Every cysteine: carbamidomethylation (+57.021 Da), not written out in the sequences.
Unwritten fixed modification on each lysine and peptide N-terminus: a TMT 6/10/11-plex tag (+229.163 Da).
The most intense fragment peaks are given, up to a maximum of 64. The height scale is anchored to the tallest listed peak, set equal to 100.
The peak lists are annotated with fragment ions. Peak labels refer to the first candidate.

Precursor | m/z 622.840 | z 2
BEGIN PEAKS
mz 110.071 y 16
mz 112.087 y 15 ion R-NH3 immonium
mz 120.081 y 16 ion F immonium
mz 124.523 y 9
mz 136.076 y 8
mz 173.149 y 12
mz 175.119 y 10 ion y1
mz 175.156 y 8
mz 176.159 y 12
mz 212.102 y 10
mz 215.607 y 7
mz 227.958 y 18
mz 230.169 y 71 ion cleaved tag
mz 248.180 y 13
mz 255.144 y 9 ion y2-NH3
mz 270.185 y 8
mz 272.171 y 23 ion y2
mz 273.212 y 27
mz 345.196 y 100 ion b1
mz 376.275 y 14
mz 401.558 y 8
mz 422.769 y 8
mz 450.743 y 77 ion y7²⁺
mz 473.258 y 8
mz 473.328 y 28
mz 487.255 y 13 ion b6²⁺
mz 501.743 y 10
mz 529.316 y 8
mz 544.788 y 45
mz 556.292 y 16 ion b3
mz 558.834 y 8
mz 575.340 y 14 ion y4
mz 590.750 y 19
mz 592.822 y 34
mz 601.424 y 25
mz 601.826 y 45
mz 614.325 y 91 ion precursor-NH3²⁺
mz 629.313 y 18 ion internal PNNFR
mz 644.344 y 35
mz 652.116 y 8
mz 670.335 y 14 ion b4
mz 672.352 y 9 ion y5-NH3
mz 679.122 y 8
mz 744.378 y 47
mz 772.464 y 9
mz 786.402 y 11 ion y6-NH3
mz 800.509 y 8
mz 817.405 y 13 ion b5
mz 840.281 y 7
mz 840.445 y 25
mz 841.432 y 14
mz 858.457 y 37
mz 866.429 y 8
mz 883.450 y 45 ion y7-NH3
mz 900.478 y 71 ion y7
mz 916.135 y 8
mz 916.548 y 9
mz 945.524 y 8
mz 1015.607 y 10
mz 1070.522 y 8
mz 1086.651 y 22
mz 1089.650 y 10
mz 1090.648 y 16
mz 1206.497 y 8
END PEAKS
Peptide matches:
1) DPNNFRPR, probability 0.98
Calculated monoisotopic mass: 1243.6625 Da; Backbone bonds with an ion: 6 of 7; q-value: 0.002; Protein match: Protein Pixie (pix, Q9VSS1); Residues: 577-584; Organism: Drosophila melanogaster; Order not shown by the fragments: P2-N3

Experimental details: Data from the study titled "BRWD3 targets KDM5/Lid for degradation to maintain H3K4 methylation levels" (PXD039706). Organism: Drosophila melanogaster. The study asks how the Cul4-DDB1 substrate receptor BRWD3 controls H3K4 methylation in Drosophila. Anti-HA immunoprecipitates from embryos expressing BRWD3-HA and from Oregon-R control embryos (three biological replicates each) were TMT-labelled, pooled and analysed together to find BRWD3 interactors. Conditions of this sample: material: embryos; time: 18-24 h after egg laying; extract: anti-HA immunoprecipitation; mixed conditions: BRWD3-HA IP and Oregon-R control IP, 3 replicates each. The peptides result from digestion with trypsin. Spectra were acquired by HCD fragmentation; the instrument was Orbitrap Fusion.